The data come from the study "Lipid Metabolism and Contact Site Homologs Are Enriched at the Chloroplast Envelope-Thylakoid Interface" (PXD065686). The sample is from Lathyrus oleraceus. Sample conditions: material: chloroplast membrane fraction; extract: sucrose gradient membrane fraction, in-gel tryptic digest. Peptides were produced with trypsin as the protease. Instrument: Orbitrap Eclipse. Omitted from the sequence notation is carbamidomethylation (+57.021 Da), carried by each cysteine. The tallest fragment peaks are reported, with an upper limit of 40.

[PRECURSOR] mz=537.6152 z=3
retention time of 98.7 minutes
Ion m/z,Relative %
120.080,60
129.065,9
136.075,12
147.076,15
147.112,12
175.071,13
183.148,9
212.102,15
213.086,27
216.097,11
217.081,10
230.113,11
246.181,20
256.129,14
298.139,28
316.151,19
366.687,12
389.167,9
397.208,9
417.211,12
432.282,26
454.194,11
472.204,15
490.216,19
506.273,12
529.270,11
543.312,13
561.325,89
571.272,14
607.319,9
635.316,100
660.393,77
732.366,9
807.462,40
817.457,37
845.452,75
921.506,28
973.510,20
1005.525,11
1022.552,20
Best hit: SSVDTVTNFVESVVK, probability 0.99
Modifications: none
Theoretical neutral mass: 1609.8199 Da
Precursor error: +2.4 ppm
Bonds covered: 11 of 14
Species: Pisum sativum
Measured neutral mass: 1609.824 Da
Marked peaks: y1 147.112; y2 246.181; y4 432.282; y5 561.325; y6 660.393; y7 807.462; y8 921.506; y9 1022.552; b2 175.071; b4 389.167; b5 490.216; y5-H2O 543.312; y9-NH3 1005.525; b3-H2O 256.129; b5-H2O 472.204; b6-H2O 571.272; a2 147.076; int TN 216.097; int DT 217.081; int VDT-H2O 298.139; int VDT 316.151; imm. F 120.080